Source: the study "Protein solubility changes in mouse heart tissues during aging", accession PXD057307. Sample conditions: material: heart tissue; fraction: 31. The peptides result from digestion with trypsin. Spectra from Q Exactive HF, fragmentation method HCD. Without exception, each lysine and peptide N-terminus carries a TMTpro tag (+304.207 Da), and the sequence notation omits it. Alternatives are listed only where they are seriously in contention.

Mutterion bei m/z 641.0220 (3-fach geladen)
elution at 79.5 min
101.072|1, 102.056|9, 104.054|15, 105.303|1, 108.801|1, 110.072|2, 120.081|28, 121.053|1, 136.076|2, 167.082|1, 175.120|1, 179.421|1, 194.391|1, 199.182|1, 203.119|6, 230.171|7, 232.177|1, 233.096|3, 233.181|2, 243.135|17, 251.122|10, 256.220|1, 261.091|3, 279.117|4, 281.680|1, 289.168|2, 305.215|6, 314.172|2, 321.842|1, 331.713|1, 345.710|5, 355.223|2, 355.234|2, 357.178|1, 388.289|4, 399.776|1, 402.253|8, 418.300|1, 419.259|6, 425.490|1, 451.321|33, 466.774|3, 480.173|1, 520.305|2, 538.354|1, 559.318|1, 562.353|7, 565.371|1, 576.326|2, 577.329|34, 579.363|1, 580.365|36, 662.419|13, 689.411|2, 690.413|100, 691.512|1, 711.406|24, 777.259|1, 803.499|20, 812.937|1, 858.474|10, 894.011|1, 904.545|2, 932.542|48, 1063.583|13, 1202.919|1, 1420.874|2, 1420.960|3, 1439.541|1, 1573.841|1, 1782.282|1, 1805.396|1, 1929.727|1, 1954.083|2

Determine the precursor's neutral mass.
1920.044 Da, which is the difference m/z − 1.00728 multiplied by 3.

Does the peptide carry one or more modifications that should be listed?
Nope.

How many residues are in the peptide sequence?
Number of residues: 11.

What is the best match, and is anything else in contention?
NTGIIEMFMEK (confidence 99%)

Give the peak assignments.
b4 at 690.413; b6 at 932.542; y2 at 580.365; b3 at 577.329; y1 at 451.321; imm(F) at 120.081; y3 at 711.406; b5 at 803.499; int IE at 243.135; imm(M) at 104.054; b7 at 1063.583; a4 at 662.419; int MF-CO at 251.122; y4 at 858.474; imm(E) at 102.056; y2-H2O at 562.353; tag ion at 305.215; b1 at 419.259; int MF at 279.117; int EM at 261.091; int EM-CO at 233.096; a6 at 904.545; b2 at 520.305; y2-H2O++ at 281.680; b3-H2O at 559.318

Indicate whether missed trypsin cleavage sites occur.
Missed sites: 0.